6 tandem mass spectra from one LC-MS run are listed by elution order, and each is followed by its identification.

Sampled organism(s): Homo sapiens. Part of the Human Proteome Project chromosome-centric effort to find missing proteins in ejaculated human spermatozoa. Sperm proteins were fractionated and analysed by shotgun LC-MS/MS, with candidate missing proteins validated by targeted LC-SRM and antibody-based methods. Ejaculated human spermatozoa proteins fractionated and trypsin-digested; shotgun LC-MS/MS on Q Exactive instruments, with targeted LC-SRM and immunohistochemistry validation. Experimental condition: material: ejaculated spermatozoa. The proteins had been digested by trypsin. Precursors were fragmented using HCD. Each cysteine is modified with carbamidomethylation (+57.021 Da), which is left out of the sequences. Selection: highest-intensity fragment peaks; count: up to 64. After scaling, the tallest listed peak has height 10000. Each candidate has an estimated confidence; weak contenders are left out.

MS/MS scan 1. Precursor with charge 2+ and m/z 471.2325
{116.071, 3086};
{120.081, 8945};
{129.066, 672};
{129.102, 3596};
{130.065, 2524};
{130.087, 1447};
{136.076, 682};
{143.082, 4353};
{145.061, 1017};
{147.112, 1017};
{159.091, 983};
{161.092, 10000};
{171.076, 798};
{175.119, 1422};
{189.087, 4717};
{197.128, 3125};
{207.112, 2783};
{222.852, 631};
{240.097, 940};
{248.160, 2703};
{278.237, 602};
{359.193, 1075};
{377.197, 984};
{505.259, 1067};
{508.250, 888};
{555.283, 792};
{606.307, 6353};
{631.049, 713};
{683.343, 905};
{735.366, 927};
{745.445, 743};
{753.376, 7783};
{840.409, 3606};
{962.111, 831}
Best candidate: TSFTQETK - firm, 99%
What each peak is:
{116.071, 3086} = n/a;
{120.081, 8945} = immonium F;
{129.066, 672} = n/a;
{129.102, 3596} = y(1)-H2O;
{130.065, 2524} = n/a;
{130.087, 1447} = y(1)-NH3;
{136.076, 682} = n/a;
{143.082, 4353} = n/a;
{145.061, 1017} = n/a;
{147.112, 1017} = y(1);
{159.091, 983} = n/a;
{161.092, 10000} = a(2);
{171.076, 798} = b(2)-H2O;
{175.119, 1422} = n/a;
{189.087, 4717} = b(2);
{197.128, 3125} = n/a;
{207.112, 2783} = n/a;
{222.852, 631} = n/a;
{240.097, 940} = n/a;
{248.160, 2703} = y(2);
{278.237, 602} = n/a;
{359.193, 1075} = y(3)-H2O;
{377.197, 984} = n/a;
{505.259, 1067} = y(4);
{508.250, 888} = n/a;
{555.283, 792} = n/a;
{606.307, 6353} = y(5);
{631.049, 713} = n/a;
{683.343, 905} = n/a;
{735.366, 927} = y(6)-H2O;
{745.445, 743} = n/a;
{753.376, 7783} = y(6);
{840.409, 3606} = y(7);
{962.111, 831} = n/a

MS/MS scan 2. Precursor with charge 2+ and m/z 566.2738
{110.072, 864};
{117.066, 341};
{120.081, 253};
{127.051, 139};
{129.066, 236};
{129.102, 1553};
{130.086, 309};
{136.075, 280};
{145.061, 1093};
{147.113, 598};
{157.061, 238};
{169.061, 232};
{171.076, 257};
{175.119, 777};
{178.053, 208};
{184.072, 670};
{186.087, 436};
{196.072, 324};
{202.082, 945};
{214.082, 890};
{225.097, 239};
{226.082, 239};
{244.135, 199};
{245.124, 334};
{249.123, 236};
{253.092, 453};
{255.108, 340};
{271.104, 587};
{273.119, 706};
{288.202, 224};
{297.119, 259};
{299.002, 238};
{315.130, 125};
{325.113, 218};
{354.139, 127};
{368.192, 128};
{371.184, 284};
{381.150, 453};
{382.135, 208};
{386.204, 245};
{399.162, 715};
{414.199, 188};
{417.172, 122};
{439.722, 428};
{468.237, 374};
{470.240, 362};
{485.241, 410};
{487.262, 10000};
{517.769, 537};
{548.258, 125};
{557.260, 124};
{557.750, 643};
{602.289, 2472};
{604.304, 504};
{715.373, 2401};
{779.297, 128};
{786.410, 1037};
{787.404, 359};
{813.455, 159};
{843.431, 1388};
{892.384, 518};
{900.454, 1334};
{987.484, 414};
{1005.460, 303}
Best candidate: GSSGGALDPNTR - firm, 99%
What each peak is:
{110.072, 864} = n/a;
{117.066, 341} = a(2);
{120.081, 253} = n/a;
{127.051, 139} = b(2)-H2O;
{129.066, 236} = internal GA;
{129.102, 1553} = n/a;
{130.086, 309} = n/a;
{136.075, 280} = n/a;
{145.061, 1093} = b(2);
{147.113, 598} = n/a;
{157.061, 238} = n/a;
{169.061, 232} = n/a;
{171.076, 257} = n/a;
{175.119, 777} = y(1);
{178.053, 208} = n/a;
{184.072, 670} = internal SGG-H2O;
{186.087, 436} = internal GGA;
{196.072, 324} = n/a;
{202.082, 945} = internal SGG;
{214.082, 890} = b(3)-H2O;
{225.097, 239} = n/a;
{226.082, 239} = n/a;
{244.135, 199} = n/a;
{245.124, 334} = n/a;
{249.123, 236} = n/a;
{253.092, 453} = n/a;
{255.108, 340} = n/a;
{271.104, 587} = b(4)-H2O;
{273.119, 706} = internal SGGA;
{288.202, 224} = n/a;
{297.119, 259} = n/a;
{299.002, 238} = n/a;
{315.130, 125} = n/a;
{325.113, 218} = n/a;
{354.139, 127} = n/a;
{368.192, 128} = n/a;
{371.184, 284} = n/a;
{381.150, 453} = n/a;
{382.135, 208} = n/a;
{386.204, 245} = n/a;
{399.162, 715} = b(6)-H2O;
{414.199, 188} = n/a;
{417.172, 122} = b(6);
{439.722, 428} = n/a;
{468.237, 374} = n/a;
{470.240, 362} = y(4)-NH3;
{485.241, 410} = y(10)-H2O^2;
{487.262, 10000} = y(4);
{517.769, 537} = n/a;
{548.258, 125} = n/a;
{557.260, 124} = n/a;
{557.750, 643} = n/a;
{602.289, 2472} = y(5);
{604.304, 504} = n/a;
{715.373, 2401} = y(6);
{779.297, 128} = n/a;
{786.410, 1037} = y(7);
{787.404, 359} = n/a;
{813.455, 159} = n/a;
{843.431, 1388} = y(8);
{892.384, 518} = n/a;
{900.454, 1334} = y(9);
{987.484, 414} = y(10);
{1005.460, 303} = n/a

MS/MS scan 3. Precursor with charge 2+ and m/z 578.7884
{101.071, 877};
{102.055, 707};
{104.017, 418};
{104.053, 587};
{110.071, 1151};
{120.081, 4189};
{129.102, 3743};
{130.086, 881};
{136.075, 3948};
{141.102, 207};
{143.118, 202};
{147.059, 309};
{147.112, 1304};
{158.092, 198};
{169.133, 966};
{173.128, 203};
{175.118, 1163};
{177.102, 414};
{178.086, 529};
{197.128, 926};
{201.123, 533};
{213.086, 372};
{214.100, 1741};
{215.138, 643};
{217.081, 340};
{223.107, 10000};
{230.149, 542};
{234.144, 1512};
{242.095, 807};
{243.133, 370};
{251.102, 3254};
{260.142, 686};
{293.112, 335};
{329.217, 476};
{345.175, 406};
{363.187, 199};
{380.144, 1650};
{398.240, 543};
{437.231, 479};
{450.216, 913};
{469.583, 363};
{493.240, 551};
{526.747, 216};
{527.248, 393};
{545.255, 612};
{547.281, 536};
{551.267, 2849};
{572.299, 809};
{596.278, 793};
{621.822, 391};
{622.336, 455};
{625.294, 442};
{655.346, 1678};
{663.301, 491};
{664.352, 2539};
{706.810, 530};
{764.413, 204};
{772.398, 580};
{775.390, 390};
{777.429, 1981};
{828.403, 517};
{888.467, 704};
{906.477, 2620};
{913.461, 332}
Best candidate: SYELITSESK - firm, 99%
What each peak is:
{101.071, 877} = n/a;
{102.055, 707} = immonium E;
{104.017, 418} = n/a;
{104.053, 587} = n/a;
{110.071, 1151} = n/a;
{120.081, 4189} = n/a;
{129.102, 3743} = y(1)-H2O;
{130.086, 881} = y(1)-NH3;
{136.075, 3948} = immonium Y;
{141.102, 207} = n/a;
{143.118, 202} = n/a;
{147.059, 309} = n/a;
{147.112, 1304} = y(1);
{158.092, 198} = n/a;
{169.133, 966} = n/a;
{173.128, 203} = n/a;
{175.118, 1163} = n/a;
{177.102, 414} = n/a;
{178.086, 529} = n/a;
{197.128, 926} = internal IT-H2O;
{201.123, 533} = n/a;
{213.086, 372} = n/a;
{214.100, 1741} = n/a;
{215.138, 643} = internal IT;
{217.081, 340} = internal SE;
{223.107, 10000} = a(2);
{230.149, 542} = n/a;
{234.144, 1512} = y(2);
{242.095, 807} = n/a;
{243.133, 370} = internal EL;
{251.102, 3254} = b(2);
{260.142, 686} = n/a;
{293.112, 335} = internal YE;
{329.217, 476} = n/a;
{345.175, 406} = y(3)-H2O;
{363.187, 199} = y(3);
{380.144, 1650} = b(3);
{398.240, 543} = n/a;
{437.231, 479} = n/a;
{450.216, 913} = y(4);
{469.583, 363} = n/a;
{493.240, 551} = n/a;
{526.747, 216} = n/a;
{527.248, 393} = n/a;
{545.255, 612} = n/a;
{547.281, 536} = n/a;
{551.267, 2849} = y(5);
{572.299, 809} = n/a;
{596.278, 793} = n/a;
{621.822, 391} = n/a;
{622.336, 455} = n/a;
{625.294, 442} = n/a;
{655.346, 1678} = n/a;
{663.301, 491} = n/a;
{664.352, 2539} = y(6);
{706.810, 530} = n/a;
{764.413, 204} = n/a;
{772.398, 580} = n/a;
{775.390, 390} = n/a;
{777.429, 1981} = y(7);
{828.403, 517} = n/a;
{888.467, 704} = y(8)-H2O;
{906.477, 2620} = y(8);
{913.461, 332} = n/a

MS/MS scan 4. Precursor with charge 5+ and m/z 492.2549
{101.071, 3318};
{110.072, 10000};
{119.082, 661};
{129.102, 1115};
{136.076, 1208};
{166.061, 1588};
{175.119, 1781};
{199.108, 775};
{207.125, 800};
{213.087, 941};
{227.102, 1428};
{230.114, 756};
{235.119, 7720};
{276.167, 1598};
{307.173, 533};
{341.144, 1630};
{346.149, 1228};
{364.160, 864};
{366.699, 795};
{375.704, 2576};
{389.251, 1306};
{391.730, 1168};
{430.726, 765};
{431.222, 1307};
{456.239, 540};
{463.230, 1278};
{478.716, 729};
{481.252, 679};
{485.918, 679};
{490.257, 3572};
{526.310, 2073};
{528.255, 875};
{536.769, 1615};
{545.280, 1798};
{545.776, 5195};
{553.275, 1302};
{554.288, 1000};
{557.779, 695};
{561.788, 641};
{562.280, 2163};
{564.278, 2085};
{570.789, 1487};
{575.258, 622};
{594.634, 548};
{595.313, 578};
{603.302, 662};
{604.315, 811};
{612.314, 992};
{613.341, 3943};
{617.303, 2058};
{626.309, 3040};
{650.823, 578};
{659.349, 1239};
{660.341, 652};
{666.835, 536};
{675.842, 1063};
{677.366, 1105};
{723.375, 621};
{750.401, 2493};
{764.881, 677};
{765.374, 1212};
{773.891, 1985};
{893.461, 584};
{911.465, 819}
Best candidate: HPEVTLPHPDQVQTQHSHLTR - firm, 99%
What each peak is:
{101.071, 3318} = immonium Q;
{110.072, 10000} = immonium H;
{119.082, 661} = n/a;
{129.102, 1115} = n/a;
{136.076, 1208} = n/a;
{166.061, 1588} = n/a;
{175.119, 1781} = y(1);
{199.108, 775} = internal PE-CO;
{207.125, 800} = a(2);
{213.087, 941} = internal PD;
{227.102, 1428} = internal PE;
{230.114, 756} = internal QT;
{235.119, 7720} = b(2);
{276.167, 1598} = y(2);
{307.173, 533} = y(5)^2;
{341.144, 1630} = internal PDQ;
{346.149, 1228} = b(3)-H2O;
{364.160, 864} = b(3);
{366.699, 795} = y(6)-H2O^2;
{375.704, 2576} = y(6)^2;
{389.251, 1306} = y(3);
{391.730, 1168} = n/a;
{430.726, 765} = y(7)-H2O^2;
{431.222, 1307} = y(7)-NH3^2;
{456.239, 540} = b(8)^2;
{463.230, 1278} = b(4);
{478.716, 729} = n/a;
{481.252, 679} = y(8)-H2O^2;
{485.918, 679} = n/a;
{490.257, 3572} = y(8)^2;
{526.310, 2073} = y(4);
{528.255, 875} = n/a;
{536.769, 1615} = n/a;
{545.280, 1798} = y(9)-H2O^2;
{545.776, 5195} = y(9)-NH3^2;
{553.275, 1302} = b(10)-H2O^2;
{554.288, 1000} = y(9)^2;
{557.779, 695} = n/a;
{561.788, 641} = n/a;
{562.280, 2163} = b(10)^2;
{564.278, 2085} = b(5);
{570.789, 1487} = n/a;
{575.258, 622} = internal PHPDQ;
{594.634, 548} = n/a;
{595.313, 578} = y(10)-NH3^2;
{603.302, 662} = n/a;
{604.315, 811} = n/a;
{612.314, 992} = n/a;
{613.341, 3943} = y(5);
{617.303, 2058} = b(11)-H2O^2;
{626.309, 3040} = b(11)^2;
{650.823, 578} = n/a;
{659.349, 1239} = b(6)-H2O;
{660.341, 652} = n/a;
{666.835, 536} = b(12)-H2O^2;
{675.842, 1063} = b(12)^2;
{677.366, 1105} = b(6);
{723.375, 621} = n/a;
{750.401, 2493} = y(6);
{764.881, 677} = y(13)-H2O^2;
{765.374, 1212} = y(13)-NH3^2;
{773.891, 1985} = y(13)^2;
{893.461, 584} = b(8)-H2O;
{911.465, 819} = b(8)

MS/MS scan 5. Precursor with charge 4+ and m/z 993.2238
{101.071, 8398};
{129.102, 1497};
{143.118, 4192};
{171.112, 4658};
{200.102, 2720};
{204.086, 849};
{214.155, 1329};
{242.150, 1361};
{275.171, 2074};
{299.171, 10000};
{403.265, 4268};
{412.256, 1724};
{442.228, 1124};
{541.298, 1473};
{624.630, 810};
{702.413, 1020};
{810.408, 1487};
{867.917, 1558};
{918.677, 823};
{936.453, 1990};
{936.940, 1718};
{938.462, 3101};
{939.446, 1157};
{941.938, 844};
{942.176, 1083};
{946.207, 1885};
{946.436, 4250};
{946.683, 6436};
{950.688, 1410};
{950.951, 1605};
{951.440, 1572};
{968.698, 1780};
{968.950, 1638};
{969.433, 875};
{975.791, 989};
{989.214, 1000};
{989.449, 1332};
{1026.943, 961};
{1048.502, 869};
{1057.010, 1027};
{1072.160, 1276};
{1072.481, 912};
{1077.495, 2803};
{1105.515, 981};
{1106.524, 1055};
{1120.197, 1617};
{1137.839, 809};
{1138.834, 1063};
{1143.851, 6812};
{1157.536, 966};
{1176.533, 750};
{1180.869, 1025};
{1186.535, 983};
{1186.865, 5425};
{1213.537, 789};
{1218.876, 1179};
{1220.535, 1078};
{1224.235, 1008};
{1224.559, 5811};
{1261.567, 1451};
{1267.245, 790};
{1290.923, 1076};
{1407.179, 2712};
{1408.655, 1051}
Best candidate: VAQLEAQCQEPCKDTVQIHDITGKDCQDIAN[+0.9840]KGAK - firm, 98%
What each peak is:
{101.071, 8398} = immonium Q;
{129.102, 1497} = y(1)-H2O;
{143.118, 4192} = a(2);
{171.112, 4658} = b(2);
{200.102, 2720} = internal AQ;
{204.086, 849} = n/a;
{214.155, 1329} = internal QL-CO;
{242.150, 1361} = internal QL;
{275.171, 2074} = y(3);
{299.171, 10000} = b(3);
{403.265, 4268} = y(4);
{412.256, 1724} = b(4);
{442.228, 1124} = internal AQLE;
{541.298, 1473} = b(5);
{624.630, 810} = y(17)^3;
{702.413, 1020} = y(7);
{810.408, 1487} = y(15)^2;
{867.917, 1558} = y(16)^2;
{918.677, 823} = y(32)^4;
{936.453, 1990} = y(17)^2;
{936.940, 1718} = n/a;
{938.462, 3101} = y(25)^3;
{939.446, 1157} = n/a;
{941.938, 844} = n/a;
{942.176, 1083} = n/a;
{946.207, 1885} = n/a;
{946.436, 4250} = n/a;
{946.683, 6436} = n/a;
{950.688, 1410} = n/a;
{950.951, 1605} = n/a;
{951.440, 1572} = n/a;
{968.698, 1780} = n/a;
{968.950, 1638} = n/a;
{969.433, 875} = n/a;
{975.791, 989} = n/a;
{989.214, 1000} = n/a;
{989.449, 1332} = n/a;
{1026.943, 961} = n/a;
{1048.502, 869} = y(19)-NH3^2;
{1057.010, 1027} = y(19)^2;
{1072.160, 1276} = n/a;
{1072.481, 912} = n/a;
{1077.495, 2803} = y(28)^3;
{1105.515, 981} = y(10);
{1106.524, 1055} = y(10) M+1;
{1120.197, 1617} = y(29)^3;
{1137.839, 809} = n/a;
{1138.834, 1063} = n/a;
{1143.851, 6812} = y(30)^3;
{1157.536, 966} = b(10);
{1176.533, 750} = n/a;
{1180.869, 1025} = n/a;
{1186.535, 983} = n/a;
{1186.865, 5425} = y(31)^3;
{1213.537, 789} = n/a;
{1218.876, 1179} = n/a;
{1220.535, 1078} = y(11);
{1224.235, 1008} = n/a;
{1224.559, 5811} = y(32)^3;
{1261.567, 1451} = n/a;
{1267.245, 790} = y(33)^3;
{1290.923, 1076} = y(34)^3;
{1407.179, 2712} = y(25)^2;
{1408.655, 1051} = n/a

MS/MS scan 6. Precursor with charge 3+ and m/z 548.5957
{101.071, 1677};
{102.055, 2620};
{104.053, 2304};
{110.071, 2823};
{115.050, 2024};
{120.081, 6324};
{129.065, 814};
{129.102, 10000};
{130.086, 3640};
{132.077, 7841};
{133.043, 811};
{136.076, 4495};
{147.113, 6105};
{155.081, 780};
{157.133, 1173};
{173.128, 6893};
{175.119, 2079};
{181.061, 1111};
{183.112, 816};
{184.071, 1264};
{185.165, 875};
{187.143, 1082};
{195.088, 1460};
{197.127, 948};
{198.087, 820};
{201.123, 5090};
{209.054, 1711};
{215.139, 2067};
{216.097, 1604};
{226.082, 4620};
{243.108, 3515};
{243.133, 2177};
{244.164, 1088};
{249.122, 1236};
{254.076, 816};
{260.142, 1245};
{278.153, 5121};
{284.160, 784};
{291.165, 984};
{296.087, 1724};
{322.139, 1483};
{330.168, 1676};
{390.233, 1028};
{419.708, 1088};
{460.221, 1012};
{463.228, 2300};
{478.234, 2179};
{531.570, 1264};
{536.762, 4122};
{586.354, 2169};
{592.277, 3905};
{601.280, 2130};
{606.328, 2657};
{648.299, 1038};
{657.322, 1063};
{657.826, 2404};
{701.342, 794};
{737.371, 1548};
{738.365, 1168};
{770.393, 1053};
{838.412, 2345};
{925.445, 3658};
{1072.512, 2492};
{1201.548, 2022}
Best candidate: NQSLEFSTMKAEMK - firm, 99%
What each peak is:
{101.071, 1677} = immonium Q;
{102.055, 2620} = immonium E;
{104.053, 2304} = immonium M;
{110.071, 2823} = n/a;
{115.050, 2024} = n/a;
{120.081, 6324} = immonium F;
{129.065, 814} = n/a;
{129.102, 10000} = y(1)-H2O;
{130.086, 3640} = y(1)-NH3;
{132.077, 7841} = n/a;
{133.043, 811} = n/a;
{136.076, 4495} = n/a;
{147.113, 6105} = y(1);
{155.081, 780} = n/a;
{157.133, 1173} = n/a;
{173.128, 6893} = internal SL-CO;
{175.119, 2079} = n/a;
{181.061, 1111} = n/a;
{183.112, 816} = internal SL-H2O;
{184.071, 1264} = n/a;
{185.165, 875} = n/a;
{187.143, 1082} = n/a;
{195.088, 1460} = n/a;
{197.127, 948} = n/a;
{198.087, 820} = internal QS-H2O;
{201.123, 5090} = internal SL;
{209.054, 1711} = n/a;
{215.139, 2067} = internal LE-CO;
{216.097, 1604} = internal QS;
{226.082, 4620} = b(2)-NH3;
{243.108, 3515} = b(2);
{243.133, 2177} = internal LE;
{244.164, 1088} = n/a;
{249.122, 1236} = n/a;
{254.076, 816} = n/a;
{260.142, 1245} = y(2)-H2O;
{278.153, 5121} = y(2);
{284.160, 784} = n/a;
{291.165, 984} = n/a;
{296.087, 1724} = n/a;
{322.139, 1483} = n/a;
{330.168, 1676} = internal SLE;
{390.233, 1028} = n/a;
{419.708, 1088} = y(7)^2;
{460.221, 1012} = y(4)-H2O;
{463.228, 2300} = y(8)^2;
{478.234, 2179} = y(4);
{531.570, 1264} = n/a;
{536.762, 4122} = y(9)^2;
{586.354, 2169} = n/a;
{592.277, 3905} = y(10)-H2O^2;
{601.280, 2130} = y(10)^2;
{606.328, 2657} = y(5);
{648.299, 1038} = n/a;
{657.322, 1063} = n/a;
{657.826, 2404} = y(11)^2;
{701.342, 794} = y(12)^2;
{737.371, 1548} = y(6);
{738.365, 1168} = n/a;
{770.393, 1053} = n/a;
{838.412, 2345} = y(7);
{925.445, 3658} = y(8);
{1072.512, 2492} = y(9);
{1201.548, 2022} = y(10)